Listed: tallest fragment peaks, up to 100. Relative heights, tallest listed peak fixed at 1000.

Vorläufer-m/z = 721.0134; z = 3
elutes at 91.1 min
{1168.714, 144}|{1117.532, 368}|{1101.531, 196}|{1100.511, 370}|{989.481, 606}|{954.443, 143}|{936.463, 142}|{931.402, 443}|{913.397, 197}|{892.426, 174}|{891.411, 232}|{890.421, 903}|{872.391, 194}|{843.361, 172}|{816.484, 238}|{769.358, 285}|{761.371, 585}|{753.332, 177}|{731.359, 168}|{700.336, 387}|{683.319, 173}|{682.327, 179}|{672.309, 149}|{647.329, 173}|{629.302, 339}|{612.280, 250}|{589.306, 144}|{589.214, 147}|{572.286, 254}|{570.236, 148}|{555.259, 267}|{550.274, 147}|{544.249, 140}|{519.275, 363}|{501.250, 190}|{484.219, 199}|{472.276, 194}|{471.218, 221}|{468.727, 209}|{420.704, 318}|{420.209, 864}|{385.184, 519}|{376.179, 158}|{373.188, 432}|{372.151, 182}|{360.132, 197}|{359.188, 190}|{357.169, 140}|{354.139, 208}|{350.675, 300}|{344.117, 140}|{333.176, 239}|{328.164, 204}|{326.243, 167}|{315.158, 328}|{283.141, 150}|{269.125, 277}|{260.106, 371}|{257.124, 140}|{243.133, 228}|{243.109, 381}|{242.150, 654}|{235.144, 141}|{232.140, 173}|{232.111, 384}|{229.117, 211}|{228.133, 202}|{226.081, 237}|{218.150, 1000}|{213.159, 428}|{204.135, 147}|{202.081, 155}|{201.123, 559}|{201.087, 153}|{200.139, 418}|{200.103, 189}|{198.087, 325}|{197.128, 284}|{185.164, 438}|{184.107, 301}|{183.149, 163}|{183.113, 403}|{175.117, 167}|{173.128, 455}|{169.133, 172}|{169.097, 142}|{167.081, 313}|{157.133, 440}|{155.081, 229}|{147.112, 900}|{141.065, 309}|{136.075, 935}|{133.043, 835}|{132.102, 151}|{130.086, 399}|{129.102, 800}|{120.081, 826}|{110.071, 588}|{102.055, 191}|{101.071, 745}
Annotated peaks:
147.112  y1
218.150  y2
333.176  y3
420.209  y4
519.275  y5
647.329  y6
761.371  y7
890.421  y8
989.481  y9
1117.532  y10
731.359  y13++
260.106  b2
373.188  b3
501.250  b4
572.286  b5
629.302  b6
700.336  b7
931.402  b9
129.102  y1-H2O
130.086  y1-NH3
200.139  y2-H2O
201.123  y2-NH3
1100.511  y10-NH3
550.274  y10-H2O++
484.219  b4-NH3
555.259  b5-NH3
612.280  b6-NH3
682.327  b7-H2O
683.319  b7-NH3
843.361  b8-NH3
913.397  b9-H2O
101.071  a1
232.111  a2
200.103  int(AGA)
257.124  int(QAG)
354.139  int(ENQ-H2O)
360.132  int(AGAC(cam))
372.151  int(ENQ)
471.218  int(QVEN)
102.055  immonium E
133.043  immonium C(cam)
Rank 1: QMIQAGAC(cam)AIQVENQVSDAK
Match confidence: confident
Molecular formula: C88H149N27O32S2; Theoretical neutral mass: 2160.0303 Da; Matched intensity: 50%; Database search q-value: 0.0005; Neutral mass: 2160.018 Da

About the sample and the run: The proteins were cleaved with trypsin. Spectra were recorded on Q Exactive using HCD fragmentation.